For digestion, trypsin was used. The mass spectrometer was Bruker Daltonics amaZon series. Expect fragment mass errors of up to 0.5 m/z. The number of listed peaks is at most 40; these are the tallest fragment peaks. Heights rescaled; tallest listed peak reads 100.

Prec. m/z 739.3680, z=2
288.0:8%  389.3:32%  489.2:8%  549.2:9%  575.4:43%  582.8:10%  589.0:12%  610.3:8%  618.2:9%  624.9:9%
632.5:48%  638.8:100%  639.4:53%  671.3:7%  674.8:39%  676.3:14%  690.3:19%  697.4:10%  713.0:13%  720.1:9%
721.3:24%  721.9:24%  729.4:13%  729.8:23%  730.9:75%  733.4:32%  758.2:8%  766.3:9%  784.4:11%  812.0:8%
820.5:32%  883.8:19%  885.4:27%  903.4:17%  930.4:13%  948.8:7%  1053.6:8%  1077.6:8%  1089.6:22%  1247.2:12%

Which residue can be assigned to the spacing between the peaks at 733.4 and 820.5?
The separation is 87.1, consistent with serine (S) at residue mass 87.0.

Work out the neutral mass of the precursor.
1476.721 Da, calculated as (m/z − 1.00728) × 2.

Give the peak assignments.
389.3 y3+ +TLR, 575.4 y5+ +SV, 733.4 y7+ +TG, 820.5 y8+ +S, 1077.6 y10+ +EQ, 589.0 y11++ +V, 903.4 b9+, 1089.6 b11+ +SV, 885.4 b9-H2O+, 632.5 y6+ or y12++

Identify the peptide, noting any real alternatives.
DVSVEQSTGSVTLR
Confidence in the match: 99%
Close rivals: nothing close